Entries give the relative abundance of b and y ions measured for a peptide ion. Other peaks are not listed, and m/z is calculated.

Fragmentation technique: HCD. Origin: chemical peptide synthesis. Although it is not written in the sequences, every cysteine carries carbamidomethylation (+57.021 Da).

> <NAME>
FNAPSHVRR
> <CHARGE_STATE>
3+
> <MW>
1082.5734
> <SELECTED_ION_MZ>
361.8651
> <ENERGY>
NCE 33
175.119;595 y1+
262.119;220 b2+
284.177;154 y4++
327.693;233 y5++
331.220;43 y2+
376.220;999 y6++
411.738;651 y7++
430.288;54 y3+
468.760;538 y8++
567.347;50 y4+
654.379;107 y5+
751.432;112 y6+

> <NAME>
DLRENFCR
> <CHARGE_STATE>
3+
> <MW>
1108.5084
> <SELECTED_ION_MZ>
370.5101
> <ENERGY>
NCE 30
175.119;514 y1+
193.113;22 b3++
229.118;45 b2+
241.613;85 y3++
335.150;999 y2+
385.219;134 b3+
441.206;837 y6++
482.218;430 y3+
497.748;218 y7++
514.262;162 b4+
596.261;71 y4+
628.305;250 b5+
725.304;104 y5+

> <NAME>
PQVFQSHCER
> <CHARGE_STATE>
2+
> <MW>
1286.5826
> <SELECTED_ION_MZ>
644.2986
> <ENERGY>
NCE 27
175.119;99 y1+
226.119;999 b2+
304.162;50 y2+
325.187;533 b3+
464.192;153 y3+
472.255;107 b4+
482.209;59 y7++
531.743;177 y8++
595.772;237 y9++
600.314;78 b5+
601.251;205 y4+
687.346;19 b6+
688.283;411 y5+
816.342;397 y6+
824.405;49 b7+
963.410;958 y7+
984.436;33 b8+
1062.479;858 y8+
1113.478;48 b9+
1190.537;61 y9+

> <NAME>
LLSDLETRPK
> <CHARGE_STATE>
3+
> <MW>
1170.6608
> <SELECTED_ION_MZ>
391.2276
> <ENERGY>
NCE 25
147.113;149 y1+
227.175;134 b2+
244.166;134 y2+
372.224;204 y6++
400.267;653 y3+
429.738;134 y7++
473.254;999 y8++
501.314;255 y4+
529.796;495 y9++
630.357;270 y5+
743.441;141 y6+
858.468;65 y7+

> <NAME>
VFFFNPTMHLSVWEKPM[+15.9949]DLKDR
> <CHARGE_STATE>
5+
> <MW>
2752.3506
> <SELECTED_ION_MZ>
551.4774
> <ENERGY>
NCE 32
175.119;298 y1+
247.144;348 b2+
266.166;108 y4++
418.241;86 y3+
445.724;399 y7++
509.771;162 y8++
531.325;88 y4+
590.638;82 y14+++
634.318;76 y15+++
655.324;78 b5+
667.332;234 y10++
700.352;999 y17+++
716.866;75 y11++
738.366;336 y18+++
760.382;379 y12++
787.389;116 y19+++
816.924;210 y13++
885.454;237 y14++
890.440;356 y7+

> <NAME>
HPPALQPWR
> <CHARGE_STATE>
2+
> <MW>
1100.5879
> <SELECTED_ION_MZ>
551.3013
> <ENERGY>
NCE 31
175.119;37 y1+
235.119;320 b2+
403.209;2 b4+
434.245;189 y7++
458.251;53 y3+
482.772;999 y8++
516.293;3 b5+
586.310;26 y4+
644.352;10 b6+
699.394;39 y5+
770.431;102 y6+
867.484;433 y7+
927.484;4 b8+
964.536;189 y8+

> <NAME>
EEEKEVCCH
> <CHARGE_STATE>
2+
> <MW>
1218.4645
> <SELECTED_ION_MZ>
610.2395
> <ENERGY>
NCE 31
156.077;999 y1+
259.092;235 b2+
316.107;441 y2+
416.676;235 y6++
476.138;636 y3+
481.197;343 y7++
575.206;471 y4+
645.273;78 b5+
704.249;519 y5+
832.344;261 y6+
961.387;250 y7+
1064.402;72 b8+

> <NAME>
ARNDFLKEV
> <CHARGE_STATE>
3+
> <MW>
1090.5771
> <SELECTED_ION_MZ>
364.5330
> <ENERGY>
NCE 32
118.086;99 y1+
228.146;125 b2+
247.129;53 y2+
342.188;207 b3+
375.224;232 y3+
457.215;999 b4+
487.756;36 b8++
488.308;89 y4+
604.284;180 b5+
717.368;67 b6+

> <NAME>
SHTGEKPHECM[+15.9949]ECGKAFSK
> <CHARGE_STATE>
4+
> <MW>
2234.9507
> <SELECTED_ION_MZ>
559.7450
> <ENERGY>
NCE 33
147.113;243 y1+
225.098;999 b2+
234.145;138 y2+
326.146;180 b3+
399.202;94 y7++
452.250;196 y4+
480.527;70 b12+++
502.233;59 b9++
512.210;68 b5+
537.241;70 y9++
637.367;161 y6+
637.611;150 y16+++
671.294;621 y17+++
750.307;63 y12++
797.397;73 y7+
798.834;130 y13++